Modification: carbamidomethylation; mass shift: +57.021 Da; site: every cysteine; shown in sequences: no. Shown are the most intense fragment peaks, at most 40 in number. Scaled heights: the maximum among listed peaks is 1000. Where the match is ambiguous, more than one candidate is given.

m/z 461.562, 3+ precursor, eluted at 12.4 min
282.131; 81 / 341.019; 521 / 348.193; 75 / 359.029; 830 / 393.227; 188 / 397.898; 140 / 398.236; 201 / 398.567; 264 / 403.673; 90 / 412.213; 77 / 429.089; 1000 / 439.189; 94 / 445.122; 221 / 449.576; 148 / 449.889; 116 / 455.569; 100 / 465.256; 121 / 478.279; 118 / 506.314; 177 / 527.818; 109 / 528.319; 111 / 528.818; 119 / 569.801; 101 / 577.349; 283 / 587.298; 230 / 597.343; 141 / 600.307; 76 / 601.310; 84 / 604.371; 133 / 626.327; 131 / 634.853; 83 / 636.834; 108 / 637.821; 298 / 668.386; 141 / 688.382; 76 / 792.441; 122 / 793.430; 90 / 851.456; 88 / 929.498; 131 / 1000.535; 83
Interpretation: MNHAHSQALFAR [secure, 99%]
Bonds covered: 7 of 11 | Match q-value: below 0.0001 | Taxon: Myxococcus xanthus | Order not shown by the fragments: N2-H3, S6-Q7, F10-R12
Assignments: 393.23 [y(3)] | 403.67 [b(7)++] | 439.19 [b(8)++] | 455.57 [precursor-H2O+++] | 465.26 [y(8)++] | 506.31 [y(4)] | 577.35 [y(5)] | 626.33 [y(11)++] | 688.38 [y(6)-NH3] | 792.44 [y(7)] | 929.50 [y(8)] | 1000.54 [y(9)]

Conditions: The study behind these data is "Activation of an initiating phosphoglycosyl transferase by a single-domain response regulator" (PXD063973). The sample under study is from Myxococcus xanthus DK 1622. Conditions of this sample: strain: DK1622 background; material: cells. The sample was digested using trypsin. Data were collected with HCD fragmentation on Orbitrap Exploris 480.